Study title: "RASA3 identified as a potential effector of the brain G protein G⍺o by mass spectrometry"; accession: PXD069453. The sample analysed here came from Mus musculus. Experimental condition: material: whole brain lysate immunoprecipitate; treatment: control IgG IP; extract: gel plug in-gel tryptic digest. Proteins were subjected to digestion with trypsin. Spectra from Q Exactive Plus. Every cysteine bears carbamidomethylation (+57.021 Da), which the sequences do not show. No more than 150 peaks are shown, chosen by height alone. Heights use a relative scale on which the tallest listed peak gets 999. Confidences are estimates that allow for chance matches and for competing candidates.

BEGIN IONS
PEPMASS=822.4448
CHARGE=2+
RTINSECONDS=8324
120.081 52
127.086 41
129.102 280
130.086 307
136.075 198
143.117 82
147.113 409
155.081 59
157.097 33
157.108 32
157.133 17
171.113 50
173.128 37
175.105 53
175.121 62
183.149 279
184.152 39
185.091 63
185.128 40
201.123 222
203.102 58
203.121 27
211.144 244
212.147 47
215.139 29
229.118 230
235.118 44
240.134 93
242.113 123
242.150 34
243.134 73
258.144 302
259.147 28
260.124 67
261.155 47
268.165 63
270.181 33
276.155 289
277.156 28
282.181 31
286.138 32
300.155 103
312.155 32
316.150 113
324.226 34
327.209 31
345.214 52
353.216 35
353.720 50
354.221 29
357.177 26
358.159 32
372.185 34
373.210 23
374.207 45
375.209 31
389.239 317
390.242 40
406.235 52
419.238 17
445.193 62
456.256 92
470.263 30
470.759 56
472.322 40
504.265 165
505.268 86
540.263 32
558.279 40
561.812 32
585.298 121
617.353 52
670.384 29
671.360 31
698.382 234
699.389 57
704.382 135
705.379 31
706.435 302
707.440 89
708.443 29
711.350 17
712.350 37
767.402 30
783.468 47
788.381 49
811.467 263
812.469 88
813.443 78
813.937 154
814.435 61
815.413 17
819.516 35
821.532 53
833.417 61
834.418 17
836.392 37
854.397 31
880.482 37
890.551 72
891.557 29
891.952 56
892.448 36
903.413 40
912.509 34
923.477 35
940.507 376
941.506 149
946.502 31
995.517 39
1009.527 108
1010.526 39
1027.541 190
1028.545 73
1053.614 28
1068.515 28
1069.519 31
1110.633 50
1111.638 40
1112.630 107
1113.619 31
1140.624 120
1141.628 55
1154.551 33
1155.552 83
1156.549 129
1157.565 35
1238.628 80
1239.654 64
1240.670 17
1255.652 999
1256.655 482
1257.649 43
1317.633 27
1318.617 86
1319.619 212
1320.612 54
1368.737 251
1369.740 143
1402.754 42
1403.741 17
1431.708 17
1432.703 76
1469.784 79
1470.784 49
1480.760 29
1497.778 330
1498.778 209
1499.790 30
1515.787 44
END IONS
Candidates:
- RAVEELLESLDLEK: confident, 99%
Formula: C71H122N18O26; Monoisotopic mass: 1642.8778 Da; Mass error: -1.7 ppm; Share of listed intensity explained: 66%; Measured neutral mass: 1642.875 Da; Order not fixed by the main ion series: R1-E4
Annotated peaks:
* 1255.652 = b11
* 1256.655 = b11 13C
* 147.113 = y1
* 940.507 = b8
* 1497.778 = b13
* 389.239 = y3
* 130.086 = y1-17
* 258.144 = y2-18
* 276.155 = y2
* 129.102 = y1-18
* 811.467 = b7
* 1368.737 = b12
* 698.382 = b6
* 229.118 = VE internal
* 201.123 = SL internal
* 1498.778 = b13 13C
* 1027.541 = b9
* 504.265 = y4
* 813.937 = parent-17(2+)
* 941.506 = b8 13C
* 1369.740 = b12 13C
* 704.382 = y6
* 585.298 = b5
* 1140.624 = b10
* 316.150 = SLD internal
* 1009.527 = b9-18
* 1112.630 = a10
* 300.155 = AVE internal
* 456.256 = b4
* 812.469 = b7 13C
* 505.268 = y4 13C
* 143.117 = AV-28 internal
* 1238.628 = b11-17
* 1469.784 = y13-18
* 813.443 = parent-18(2+)
* 243.134 = EL internal
* 1028.545 = b9 13C
* 445.193 = ESLD internal
* 814.435 = parent-17(2+) 13C
* 833.417 = y7
* 699.389 = b6 13C
* 470.759 = b8(2+)
* 1141.628 = b10 13C
* 406.235 = b7(2+)
* 617.353 = y5
* 171.113 = AV internal
* 1470.784 = y13-18 13C
* 783.468 = a7
* 1257.649 = b11 13C2
* 390.242 = y3 13C
* 1010.526 = b9-18 13C
* 173.128 = SL-28 internal
* 923.477 = b8-17
* 912.509 = a8
* 358.159 = VEE internal
* 561.812 = b10-18(2+)
* 946.502 = y8
* 705.379 = y6 13C
* 1499.790 = b13 13C2
* 215.139 = EL-28 internal
* 670.384 = a6
* 1480.760 = b13-17
* 277.156 = y2 13C
* 259.147 = y2-18 13C
* 834.418 = y7 13C
* 815.413 = y7-18